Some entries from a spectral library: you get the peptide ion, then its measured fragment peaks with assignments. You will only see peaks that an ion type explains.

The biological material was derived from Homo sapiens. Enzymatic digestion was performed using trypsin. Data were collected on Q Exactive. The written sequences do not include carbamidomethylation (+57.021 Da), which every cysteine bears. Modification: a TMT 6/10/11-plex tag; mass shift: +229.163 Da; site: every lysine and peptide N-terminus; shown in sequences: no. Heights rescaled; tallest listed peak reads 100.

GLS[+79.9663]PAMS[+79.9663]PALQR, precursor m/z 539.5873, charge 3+
```text
112.087 6 imm(R-NH3)
158.092 4 y1-NH3
175.118 30 y1
230.169 62 tag ion
286.150 11 y2-NH3
287.191 21 b1
303.177 12 y2
372.280 12 a2
399.233 6 y3-NH3
400.275 16 b2
416.263 20 y3
469.296 100 b3-H3PO4
487.298 32 y4
566.348 37 b4-H3PO4
584.349 51 y5
637.386 31 b5-H3PO4
653.370 22 y6-H3PO4
735.363 5 b5
784.409 39 y7-H3PO4
855.450 16 y8-H3PO4
935.428 5 b7-H3PO4
```
How sure: high, 99%

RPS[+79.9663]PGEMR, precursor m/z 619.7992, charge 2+
```text
112.087 31 imm(R-NH3)
157.108 4 y1-H2O
158.092 20 y1-NH3
175.119 71 y1
230.170 51 tag ion
284.123 13 int. PGE
289.132 15 y2-NH3
306.159 70 y2
353.713 5 b5-H3PO4 2+
386.270 48 b1
415.163 7 int. PGEM
418.234 14 b6-H3PO4 2+
483.324 5 b2
552.344 52 b3-H3PO4
570.810 100 precursor-H3PO4 2+
571.262 6 y5-H2O
572.250 11 y5-NH3
589.275 73 y5
658.295 8 y6-H3PO4
706.422 4 b5-H3PO4
755.347 70 y7-H3PO4
835.461 17 b6-H3PO4
```
How sure: high, 99%

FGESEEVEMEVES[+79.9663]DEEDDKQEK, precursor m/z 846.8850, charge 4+
```text
229.118 7 int. EV
230.170 56 tag ion
233.095 17 int. EM-CO
261.090 17 int. EM
376.275 32 y1
377.238 7 b1
495.820 30 y4 2+
505.318 15 y2
553.335 21 y5 2+
563.304 21 b3
610.849 13 y6 2+
650.334 8 b4
739.891 22 y8 2+
751.379 12 a5
761.367 7 b5-H2O
779.374 54 b5
831.912 14 y10-H3PO4 2+
880.427 12 a6
896.434 18 y11-H3PO4 2+
896.940 22 y11-H3PO4 2+ 13C
908.417 100 b6
979.495 9 a7
1007.485 37 b7
1136.527 47 b8
1267.577 8 b9
```
How sure: high, 99%

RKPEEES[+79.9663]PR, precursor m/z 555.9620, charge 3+
```text
112.086 9 imm(R-NH3)
158.092 11 y1-NH3
175.118 41 y1
227.102 5 int. PE
230.170 29 tag ion
255.145 10 y2-NH3
272.171 100 y2
372.268 6 b2 2+
386.270 12 b1
470.234 12 y4-H3PO4
485.315 13 b4 2+
523.302 74 precursor-H3PO4 3+
541.326 8 b5-NH3 2+
549.838 10 b5 2+
605.844 9 b6-NH3 2+
614.358 14 b6 2+
648.868 28 b7-H3PO4 2+
825.373 15 y7-H3PO4
```
How sure: high, 99%